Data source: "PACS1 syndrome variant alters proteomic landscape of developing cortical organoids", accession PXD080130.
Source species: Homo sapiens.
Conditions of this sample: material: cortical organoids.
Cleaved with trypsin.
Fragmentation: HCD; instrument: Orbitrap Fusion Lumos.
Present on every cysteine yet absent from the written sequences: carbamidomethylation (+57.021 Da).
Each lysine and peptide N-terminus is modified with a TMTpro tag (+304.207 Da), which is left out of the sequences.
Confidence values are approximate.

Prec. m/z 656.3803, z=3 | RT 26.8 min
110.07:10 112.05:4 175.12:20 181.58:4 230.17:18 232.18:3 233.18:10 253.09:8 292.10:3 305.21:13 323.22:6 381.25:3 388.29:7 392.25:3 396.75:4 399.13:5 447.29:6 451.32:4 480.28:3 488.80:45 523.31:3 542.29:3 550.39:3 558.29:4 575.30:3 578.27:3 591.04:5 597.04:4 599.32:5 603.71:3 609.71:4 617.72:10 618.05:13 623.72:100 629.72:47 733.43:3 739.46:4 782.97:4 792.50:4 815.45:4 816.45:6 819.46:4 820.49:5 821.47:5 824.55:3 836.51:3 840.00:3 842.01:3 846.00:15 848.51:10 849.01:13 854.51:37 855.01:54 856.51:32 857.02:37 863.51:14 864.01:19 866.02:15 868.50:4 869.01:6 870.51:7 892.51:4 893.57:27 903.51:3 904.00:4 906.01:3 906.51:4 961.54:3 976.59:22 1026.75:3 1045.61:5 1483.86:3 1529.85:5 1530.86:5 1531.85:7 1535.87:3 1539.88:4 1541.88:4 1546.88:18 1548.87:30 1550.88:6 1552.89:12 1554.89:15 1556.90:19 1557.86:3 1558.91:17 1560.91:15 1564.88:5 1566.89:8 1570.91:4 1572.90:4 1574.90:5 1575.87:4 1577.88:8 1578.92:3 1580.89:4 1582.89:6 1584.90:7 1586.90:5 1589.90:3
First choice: SKS[+79.9663]PSGQKR (confident, 99%)
Chemical formula: C63[13C]21H147N18[15N]6O26P
Calculated mass: 1966.1183 Da
Precursor error: +0.4 ppm
Matched intensity: 27%
Bond coverage: 5 of 8
Protein match: RNA-binding protein 12 (RBM12, Q9NTZ6)
Residues: 411-419
Species: Homo sapiens
Precursor neutral mass: 1966.119 Da
Fragment assignments: 623.72 is prec-H3PO4+++, 488.80 is y6++, 893.57 is b3-H3PO4+, 976.59 is y6+, 175.12 is y1+, 305.21 is whole tag, 447.29 is b3-H3PO4++, 1045.61 is y7-H3PO4+, 1575.87 is y8+, 396.75 is y4++, 739.46 is y8-H3PO4++, 792.50 is y4+, 392.25 is b1+, 523.31 is y7-H3PO4++, 824.55 is b2+, 480.28 is y6-NH3++, 1557.86 is y8-H2O+